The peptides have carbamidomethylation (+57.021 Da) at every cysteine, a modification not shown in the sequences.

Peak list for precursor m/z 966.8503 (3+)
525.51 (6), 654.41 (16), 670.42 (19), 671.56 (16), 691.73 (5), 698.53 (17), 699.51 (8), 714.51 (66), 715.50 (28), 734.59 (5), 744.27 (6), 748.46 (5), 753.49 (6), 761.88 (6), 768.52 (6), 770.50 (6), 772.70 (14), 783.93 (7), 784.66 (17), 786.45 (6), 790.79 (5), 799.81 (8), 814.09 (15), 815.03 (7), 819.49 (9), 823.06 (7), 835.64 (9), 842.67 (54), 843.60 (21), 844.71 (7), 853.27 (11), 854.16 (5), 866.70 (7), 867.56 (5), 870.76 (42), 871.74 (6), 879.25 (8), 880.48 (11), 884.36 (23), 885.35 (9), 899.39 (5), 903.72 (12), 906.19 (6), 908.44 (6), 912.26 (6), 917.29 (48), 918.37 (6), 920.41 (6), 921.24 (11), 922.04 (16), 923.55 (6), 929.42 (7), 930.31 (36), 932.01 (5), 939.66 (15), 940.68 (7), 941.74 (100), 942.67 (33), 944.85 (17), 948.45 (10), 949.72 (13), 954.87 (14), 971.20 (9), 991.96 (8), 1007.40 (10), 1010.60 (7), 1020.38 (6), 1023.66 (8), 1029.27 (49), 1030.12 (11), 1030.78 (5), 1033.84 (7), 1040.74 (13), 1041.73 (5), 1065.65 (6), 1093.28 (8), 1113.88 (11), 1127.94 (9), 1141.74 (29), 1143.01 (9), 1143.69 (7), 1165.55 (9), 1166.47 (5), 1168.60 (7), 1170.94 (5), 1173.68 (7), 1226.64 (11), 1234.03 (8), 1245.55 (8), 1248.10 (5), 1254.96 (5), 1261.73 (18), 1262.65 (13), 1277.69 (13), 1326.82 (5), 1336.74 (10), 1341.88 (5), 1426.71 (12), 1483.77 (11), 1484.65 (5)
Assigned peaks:
y6	714.51
y7 +Q	842.67
y8 +V	941.74
y9 +V	1040.74
y10 +T	1141.74
y11 +L	1254.96
y19^2	1007.40
b6	698.53
b12	1226.64
b13 +D	1341.88
b15^2 +MA	772.70
b16^2 +T	823.06
b18^2 +LT	930.31
b20^2 +VV	1029.27
b21^2 +Q	1093.28
y9-NH3	1023.66
b9-H2O	939.66
b16-H2O^2	814.09
b17-H2O^2	870.76
b18-H2O^2	921.24
b6 iso1	699.51
y6 iso1	715.50
y7 iso1	843.60
y8 iso1	942.67
y9 iso1	1041.73
Putative peptide: [+42.0106]-MLKPSVTSAPTADMATLTVVQPLTLDR
Estimated confidence: 0.99
Other possibilities: none close
Mods: acetylation on the N-terminus
Chemical formula: C126H216N32O41S2
Mass error: +1.7 ppm
Share of listed intensity explained: 47%
Bond coverage: 11 of 26
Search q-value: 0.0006
Measured neutral mass: 2897.529 Da
Residues whose order the peaks leave open: M1-V6, T7-S8, A9-A12, M14-A15, P22-R27

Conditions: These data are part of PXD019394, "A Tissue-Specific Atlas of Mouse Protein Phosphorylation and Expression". Organism(s): Mus musculus. Recorded for this sample: run type: fraction series; material: brain; extract: whole proteome, in-gel tryptic digest; fraction: 10. Digestion protease: trypsin. Acquired on LTQ Orbitrap with CID. Fragment m/z values are accurate only to about 0.5.